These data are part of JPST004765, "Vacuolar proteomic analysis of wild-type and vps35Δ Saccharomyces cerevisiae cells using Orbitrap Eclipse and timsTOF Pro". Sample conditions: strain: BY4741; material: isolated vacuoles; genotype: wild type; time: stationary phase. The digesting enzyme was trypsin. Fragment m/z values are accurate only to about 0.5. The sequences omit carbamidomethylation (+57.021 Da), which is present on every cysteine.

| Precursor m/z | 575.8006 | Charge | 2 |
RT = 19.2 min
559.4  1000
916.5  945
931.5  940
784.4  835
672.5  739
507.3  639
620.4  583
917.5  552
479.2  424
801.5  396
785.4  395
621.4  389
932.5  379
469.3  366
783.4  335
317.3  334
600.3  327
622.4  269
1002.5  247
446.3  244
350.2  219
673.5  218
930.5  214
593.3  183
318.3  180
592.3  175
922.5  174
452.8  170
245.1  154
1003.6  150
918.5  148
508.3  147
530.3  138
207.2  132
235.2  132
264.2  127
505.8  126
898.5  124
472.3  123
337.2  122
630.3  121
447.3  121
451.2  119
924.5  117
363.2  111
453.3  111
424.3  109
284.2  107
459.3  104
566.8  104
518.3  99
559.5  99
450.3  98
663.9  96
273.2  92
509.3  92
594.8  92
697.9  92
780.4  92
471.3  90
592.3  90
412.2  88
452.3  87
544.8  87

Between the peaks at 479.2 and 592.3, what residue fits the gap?
Gap of 113.1 observed, consistent with residue mass 113.1 for leucine or isoleucine (L/I).

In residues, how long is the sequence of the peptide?
It has 10 residues.

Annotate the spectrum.
317.3	y3 +IGK
446.3	y4 +E
559.4	y5 +I
672.5	y6 +I
801.5	y7 +E
916.5	y8 +D
235.2	b2 +SF
350.2	b3 +D
479.2	b4 +E
592.3	b5 +I
898.5	y8-H2O
207.2	a2
451.2	a4
566.8	precursor-H2O^2
673.5	y6 13C
917.5	y8 13C

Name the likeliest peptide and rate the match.
SFDEIIEIGK
How sure: secure

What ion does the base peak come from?
The signal at m/z 559.4 corresponds to y5, namely the last 5 residues (IEIGK), charge 1+.

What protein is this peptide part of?
Long-chain-fatty-acid--CoA ligase 4 (FAA4, P47912), residues 239 to 248.

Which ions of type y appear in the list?
y3, y4, y5, y6, y7 and y8.